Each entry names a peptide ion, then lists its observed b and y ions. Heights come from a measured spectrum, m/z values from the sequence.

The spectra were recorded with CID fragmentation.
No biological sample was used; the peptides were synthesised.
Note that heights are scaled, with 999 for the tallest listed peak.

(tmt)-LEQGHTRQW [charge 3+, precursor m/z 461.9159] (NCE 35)
590.305/999 [y_4]
472.297/549 [b_2]
657.377/420 [b_4]
448.245/360 [b_6^2]
364.185/270 [y_5^2]
600.355/260 [b_3]
397.722/230 [b_5^2]
489.257/230 [y_3]
526.296/160 [b_7^2]
343.254/100 [b_1]
392.696/90 [y_6^2]
727.363/90 [y_5]
784.385/60 [y_6]
205.097/50 [y_1]
333.156/30 [y_2]
521.247/10 [y_8^2]

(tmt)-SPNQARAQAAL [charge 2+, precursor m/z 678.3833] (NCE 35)
1039.564/999 [y_10]
612.836/916 [b_10^2]
577.317/500 [b_9^2]
317.202/375 [b_1]
541.799/291 [b_8^2]
656.357/250 [b_4]
442.251/153 [b_6^2]
727.394/153 [b_5]
528.298/139 [b_3]
629.373/125 [y_6]
700.410/83 [y_7]
477.770/55 [b_7^2]
828.469/55 [y_8]
942.512/55 [y_9]
520.286/42 [y_10^2]
350.709/28 [y_7^2]
473.272/28 [y_5]
883.495/28 [b_6]
954.532/28 [b_7]
1082.590/28 [b_8]

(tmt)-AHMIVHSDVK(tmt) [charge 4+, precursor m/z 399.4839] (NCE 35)
374.197/999 [b_8^3]
376.276/571 [y_1]
438.266/428 [b_2]
219.637/285 [b_2^2]
459.763/285 [b_6^2]
475.344/285 [y_2]
386.557/143 [y_8^3]
391.233/143 [b_5^2]
513.811/143 [y_7^2]
560.792/143 [b_8^2]

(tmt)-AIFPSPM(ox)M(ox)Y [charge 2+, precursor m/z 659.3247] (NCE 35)
745.445/999 [b_5]
561.360/939 [b_3]
573.205/829 [y_4]
757.290/679 [y_6]
414.291/380 [b_2]
904.358/340 [y_7]
989.533/180 [b_7]
329.117/100 [y_2]
301.207/50 [b_1]
476.152/30 [y_3]
842.497/10 [b_6]
1017.442/10 [y_8]

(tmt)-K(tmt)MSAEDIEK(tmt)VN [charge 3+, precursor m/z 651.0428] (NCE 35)
560.807/999 [b_6^2]
573.814/628 [y_8^2]
681.871/196 [b_8^2]
831.514/175 [y_5]
617.349/154 [b_7^2]
503.294/113 [b_5^2]
403.254/82 [b_3^2]
718.430/72 [y_4]
438.772/62 [b_4^2]
589.387/62 [y_3]
682.850/51 [y_10^2]
359.738/41 [b_2^2]
587.428/41 [b_1]
294.218/31 [b_1^2]
860.500/31 [b_9^2]
946.541/31 [y_6]
1075.583/21 [y_7]
1120.607/21 [b_6]
1146.620/21 [y_8]
876.538/10 [b_4]
910.034/10 [b_10^2]
1233.652/10 [y_9]

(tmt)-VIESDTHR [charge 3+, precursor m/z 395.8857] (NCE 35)
506.269/999 [b_7^2]
442.323/954 [b_2]
571.365/897 [b_3]
308.146/886 [y_5^2]
413.226/749 [y_3]
175.119/727 [y_1]
207.116/727 [y_3^2]
615.284/500 [y_5]
312.178/443 [y_2]
528.253/420 [y_4]
329.239/386 [b_1]
372.667/318 [y_6^2]
773.424/318 [b_5]
264.630/193 [y_4^2]
156.593/170 [y_2^2]
429.209/125 [y_7^2]
658.397/114 [b_4]
744.327/34 [y_6]
874.472/23 [b_6]
857.411/11 [y_7]

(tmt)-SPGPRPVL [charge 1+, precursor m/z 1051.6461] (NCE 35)
724.430/999 [b_5]
735.451/849 [y_7]
920.552/569 [b_7]
471.276/140 [b_3]
581.377/120 [y_5]
317.202/80 [b_1]
638.398/60 [y_6]
568.329/30 [b_4]
821.483/30 [b_6]
328.223/20 [y_3]
414.255/10 [b_2]

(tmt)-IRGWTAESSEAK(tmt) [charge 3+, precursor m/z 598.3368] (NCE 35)
447.313/999 [y_2]
673.849/935 [b_10^2]
522.295/849 [b_7^2]
750.419/655 [y_5]
565.811/569 [b_8^2]
576.355/462 [y_3]
376.276/451 [y_1]
663.387/440 [y_4]
709.367/301 [b_11^2]
609.327/247 [b_9^2]
457.774/236 [b_6^2]
422.256/172 [b_5^2]
1043.583/129 [b_7]
440.235/118 [y_6^2]
556.377/107 [b_3]
725.878/107 [y_11^2]
879.462/107 [y_6]
914.541/86 [b_6]
950.499/64 [y_7]
843.504/54 [b_5]
499.355/43 [b_2]
250.181/32 [b_2^2]
343.254/32 [b_1]
375.713/32 [y_5^2]
742.456/32 [b_4]
1130.616/32 [b_8]
1346.690/32 [b_10]
278.692/21 [b_3^2]
371.732/21 [b_4^2]
1417.727/21 [b_11]
188.642/11 [y_1^2]
332.197/11 [y_4^2]
526.277/11 [y_8^2]
1051.547/11 [y_8]
1217.648/11 [b_9]
1237.626/11 [y_9]
1294.648/11 [y_10]